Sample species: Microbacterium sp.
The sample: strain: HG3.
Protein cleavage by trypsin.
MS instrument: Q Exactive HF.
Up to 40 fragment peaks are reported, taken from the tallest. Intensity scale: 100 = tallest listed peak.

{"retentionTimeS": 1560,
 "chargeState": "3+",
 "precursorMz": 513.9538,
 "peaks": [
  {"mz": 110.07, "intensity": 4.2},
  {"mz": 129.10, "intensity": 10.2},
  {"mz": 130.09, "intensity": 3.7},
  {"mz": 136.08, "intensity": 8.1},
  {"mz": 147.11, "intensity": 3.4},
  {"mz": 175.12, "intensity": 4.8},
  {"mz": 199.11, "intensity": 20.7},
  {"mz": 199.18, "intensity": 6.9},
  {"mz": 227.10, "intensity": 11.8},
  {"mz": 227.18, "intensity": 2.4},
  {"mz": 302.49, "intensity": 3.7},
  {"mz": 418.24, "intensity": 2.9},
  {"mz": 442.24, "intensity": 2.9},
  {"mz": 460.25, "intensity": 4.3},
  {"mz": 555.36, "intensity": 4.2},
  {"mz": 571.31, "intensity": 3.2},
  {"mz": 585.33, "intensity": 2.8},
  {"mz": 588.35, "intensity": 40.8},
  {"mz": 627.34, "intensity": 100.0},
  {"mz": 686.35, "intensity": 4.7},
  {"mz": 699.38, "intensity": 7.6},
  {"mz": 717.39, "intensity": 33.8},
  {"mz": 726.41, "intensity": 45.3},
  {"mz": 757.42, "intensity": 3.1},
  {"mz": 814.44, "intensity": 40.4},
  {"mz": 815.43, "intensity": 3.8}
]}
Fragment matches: 147.11 is y(1); 418.24 is y(3); 588.35 is y(5); 717.39 is y(6); 814.44 is y(7); 227.18 is b(2); 627.34 is b(5); 726.41 is b(6); 129.10 is y(1)-H2O; 130.09 is y(1)-NH3; 699.38 is y(6)-H2O; 199.18 is a(2); 199.11 is int PE-CO; 227.10 is int PE; 442.24 is int GLRD
First choice: ILREDVPEGLRDK - 99%
Intensity explained: 88% | Bonds covered: 7 of 12 | Protein match: Chaperone protein ClpB (clpB_1, A0A4Y4B7Q1) | Measured neutral mass: 1538.840 Da